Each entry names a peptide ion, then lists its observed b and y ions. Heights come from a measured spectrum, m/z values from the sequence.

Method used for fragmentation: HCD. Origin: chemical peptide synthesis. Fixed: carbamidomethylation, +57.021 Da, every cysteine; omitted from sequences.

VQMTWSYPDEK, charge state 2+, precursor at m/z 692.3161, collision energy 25
[147.113, 80] [y1];[228.134, 999] [b2];[276.155, 110] [y2];[359.175, 130] [b3];[460.222, 110] [b4];[488.235, 490] [y4];[642.782, 60] [y10^2+];[646.302, 30] [b5];
[651.298, 180] [y5];[738.330, 300] [y6];[896.397, 30] [b7];[924.410, 360] [y7];[1025.457, 470] [y8];[1156.498, 979] [y9];[1284.557, 30] [y10]

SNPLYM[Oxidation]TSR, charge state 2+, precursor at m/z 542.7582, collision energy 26
[202.082, 150] [b2];[299.135, 30] [b3];[363.199, 20] [y3];[412.219, 20] [b4];[442.221, 999] [y7^2+];[499.242, 10] [y8^2+];[510.234, 60] [y4];[673.297, 210] [y5];
[786.381, 70] [y6];[883.434, 300] [y7]

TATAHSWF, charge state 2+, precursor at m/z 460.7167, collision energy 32
[166.086, 809] [y1];[173.092, 999] [b2];[352.166, 130] [y2];[482.236, 140] [b5];[569.268, 160] [b6];[576.257, 400] [y4];[647.294, 150] [y5];[748.341, 529] [y6];
[819.378, 150] [y7]

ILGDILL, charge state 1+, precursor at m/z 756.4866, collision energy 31
[227.175, 320] [b2];[245.186, 70] [y2];[284.197, 60] [b3];[399.224, 999] [b4];[512.308, 380] [b5]

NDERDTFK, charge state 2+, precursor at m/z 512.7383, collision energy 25
[147.113, 310] [y1];[230.077, 70] [b2];[294.181, 110] [y2];[359.120, 20] [b3];[366.151, 20] [b6^2+];[395.229, 360] [y3];[398.203, 999] [y6^2+];[455.717, 80] [y7^2+];
[630.248, 420] [b5];[666.357, 60] [y5];[731.295, 160] [b6];[795.400, 70] [y6];[878.364, 440] [b7];[910.427, 10] [y7]

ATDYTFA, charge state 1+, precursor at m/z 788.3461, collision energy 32
[173.092, 290] [b2];[237.123, 360] [y2];[288.119, 999] [b3];[338.171, 110] [y3];[451.182, 130] [b4];[552.230, 230] [b5];[699.298, 70] [b6]

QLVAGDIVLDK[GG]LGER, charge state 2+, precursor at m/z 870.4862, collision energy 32
[175.119, 120] [y1];[242.150, 569] [b2];[304.162, 20] [y2];[341.218, 380] [b3];[361.183, 160] [y3];[412.255, 50] [b4];[472.762, 20] [y7^2+];[474.267, 130] [y4];
[584.304, 70] [b6];[697.388, 40] [b7];[700.381, 40] [y12^2+];[716.405, 509] [y5];[749.915, 20] [y13^2+];[796.456, 20] [b8];[831.432, 420] [y6];[944.516, 769] [y7];
[1043.584, 839] [y8];[1156.668, 420] [y9];[1271.695, 270] [y10];[1328.717, 789] [y11];[1399.754, 999] [y12];[1498.822, 490] [y13]

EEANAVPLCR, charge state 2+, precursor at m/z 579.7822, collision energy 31
[175.119, 60] [y1];[259.092, 80] [b2];[330.130, 30] [b3];[448.234, 20] [y3];[545.286, 999] [y4];[644.355, 210] [y5];[715.392, 150] [y6];[829.435, 140] [y7];
[900.472, 130] [y8]

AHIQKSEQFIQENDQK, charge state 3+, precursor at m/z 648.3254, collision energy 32
[147.113, 190] [y1];[209.103, 999] [b2];[275.171, 200] [y2];[322.187, 300] [b3];[390.198, 90] [y3];[397.711, 40] [b7^2+];[437.717, 20] [y7^2+];[450.246, 180] [b4];
[461.741, 50] [b8^2+];[504.241, 190] [y4];[535.275, 170] [b9^2+];[591.817, 70] [b10^2+];[633.284, 280] [y5];[639.802, 50] [y10^2+];[665.373, 40] [b6];[747.365, 110] [y12^2+];
[761.342, 430] [y6];[811.394, 60] [y13^2+];[834.902, 40] [b14^2+];[867.936, 190] [y14^2+];[874.427, 300] [y7];[922.474, 110] [b8];[1021.495, 200] [y8];[1069.542, 100] [b9];
[1182.627, 60] [b10];[1365.628, 90] [y11]